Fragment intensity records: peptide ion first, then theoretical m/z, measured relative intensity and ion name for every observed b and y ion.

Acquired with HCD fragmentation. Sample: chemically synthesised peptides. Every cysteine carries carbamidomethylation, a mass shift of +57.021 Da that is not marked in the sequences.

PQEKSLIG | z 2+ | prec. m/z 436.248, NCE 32
189.123 ... 83% <y2>; 226.119 ... 100% <b2>; 285.648 ... 7% <b5++>; 342.190 ... 40% <b6++>; 355.161 ... 72% <b3>; 398.732 ... 11% <b7++>; 483.256 ... 52% <b4>; 517.334 ... 15% <y5>
570.288 ... 44% <b5>; 646.377 ... 28% <y6>; 683.372 ... 84% <b6>; 774.436 ... 21% <y7>

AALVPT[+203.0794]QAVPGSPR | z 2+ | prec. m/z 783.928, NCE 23
256.166 ... 78% <b3>; 272.172 ... 4% <y2>; 355.234 ... 87% <b4>; 416.225 ... 1% <y4>; 452.287 ... 2% <b5>; 513.278 ... 79% <y5>; 606.815 ... 37% <y10++>; 612.346 ... 9% <y6>
656.349 ... 11% <y11++>; 683.383 ... 8% <y7>; 811.442 ... 1% <y8>; 1212.622 ... 100% <y10>; 1311.690 ... 4% <y11>

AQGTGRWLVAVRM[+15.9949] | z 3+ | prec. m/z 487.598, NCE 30
166.053 ... 6% <y1>; 200.103 ... 16% <b2>; 257.124 ... 1% <b3>; 421.223 ... 4% <y3>; 492.260 ... 12% <y4>; 552.311 ... 4% <y9++>; 591.328 ... 10% <y5>; 602.835 ... 6% <y10++>
631.345 ... 100% <y11++>; 695.375 ... 4% <y12++>; 757.374 ... 1% <b7>; 870.458 ... 1% <b8>

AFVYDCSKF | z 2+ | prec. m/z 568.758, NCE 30
166.086 ... 8% <y1>; 219.113 ... 82% <b2>; 294.181 ... 10% <y2>; 318.181 ... 16% <b3>; 381.213 ... 7% <y3>; 410.171 ... 2% <y6++>; 459.705 ... 3% <y7++>; 541.244 ... 18% <y4>
656.271 ... 37% <y5>; 819.334 ... 100% <y6>; 918.403 ... 77% <y7>

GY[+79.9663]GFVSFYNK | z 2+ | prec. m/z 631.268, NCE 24
147.113 ... 6% <y1>; 261.156 ... 14% <y2>; 301.058 ... 36% <b2>; 358.080 ... 24% <b3>; 424.219 ... 19% <y3>; 505.148 ... 34% <b4>; 571.287 ... 19% <y4>; 602.757 ... 2% <y9++>
604.217 ... 36% <b5>; 658.320 ... 100% <y5>; 691.249 ... 5% <b6>; 757.388 ... 49% <y6>; 838.317 ... 5% <b7>; 904.456 ... 11% <y7>; 961.478 ... 44% <y8>; 1001.380 ... 4% <b8>
1115.423 ... 3% <b9>

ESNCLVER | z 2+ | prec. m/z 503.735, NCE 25
175.119 ... 26% <y1>; 217.082 ... 7% <b2>; 304.162 ... 84% <y2>; 331.125 ... 3% <b3>; 338.676 ... 9% <y5++>; 395.697 ... 18% <y6++>; 403.230 ... 100% <y3>; 439.213 ... 6% <y7++>
491.155 ... 3% <b4>; 516.314 ... 55% <y4>; 604.240 ... 2% <b5>; 676.345 ... 30% <y5>; 790.388 ... 22% <y6>; 877.420 ... 4% <y7>

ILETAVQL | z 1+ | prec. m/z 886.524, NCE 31
227.175 ... 58% <b2>; 260.160 ... 51% <y2>; 356.218 ... 36% <b3>; 359.229 ... 20% <y3>; 430.266 ... 4% <y4>; 457.266 ... 26% <b4>; 528.303 ... 100% <b5>; 531.314 ... 9% <y5>
627.371 ... 35% <b6>; 755.430 ... 8% <b7>

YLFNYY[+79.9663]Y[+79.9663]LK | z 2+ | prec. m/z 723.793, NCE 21
147.113 ... 4% <y1>; 260.197 ... 3% <y2>; 277.155 ... 78% <b2>; 424.223 ... 15% <b3>; 503.227 ... 3% <y3>; 538.266 ... 10% <b4>; 585.719 ... 100% <y7++>; 642.261 ... 13% <y8++>
746.256 ... 32% <y4>; 909.320 ... 32% <y5>; 1023.362 ... 56% <y6>; 1170.431 ... 92% <y7>

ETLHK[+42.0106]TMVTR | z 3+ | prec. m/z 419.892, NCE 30
175.119 ... 22% <y1>; 188.121 ... 3% <y3++>; 276.167 ... 53% <y2>; 375.235 ... 100% <y3>; 457.747 ... 28% <y7++>; 506.276 ... 53% <y4>; 514.289 ... 8% <y8++>; 564.813 ... 4% <y9++>
607.323 ... 16% <y5>; 752.394 ... 1% <b6>; 777.429 ... 14% <y6>; 914.488 ... 1% <y7>

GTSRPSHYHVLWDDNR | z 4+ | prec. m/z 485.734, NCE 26
159.076 ... 5% <b2>; 175.119 ... 6% <y1>; 260.112 ... 1% <y4++>; 289.162 ... 40% <y2>; 353.151 ... 6% <y5++>; 362.180 ... 2% <b7++>; 374.853 ... 6% <b10+++>; 404.189 ... 28% <y3>
409.693 ... 4% <y6++>; 412.548 ... 2% <b11+++>; 474.574 ... 9% <b12+++>; 481.225 ... 14% <y11+++>; 512.241 ... 100% <b9++>; 512.916 ... 10% <b13+++>; 513.576 ... 2% <y12+++>; 519.216 ... 69% <y4>
551.259 ... 4% <b14+++>; 561.776 ... 95% <b10++>; 589.273 ... 2% <b15+++>; 594.620 ... 36% <y14+++>; 609.289 ... 7% <y9++>; 618.318 ... 51% <b11++>; 628.303 ... 4% <y15+++>; 705.295 ... 79% <y5>
723.353 ... 4% <b7>; 769.860 ... 2% <y12++>; 818.379 ... 10% <y6>; 886.417 ... 10% <b8>; 917.448 ... 4% <y7>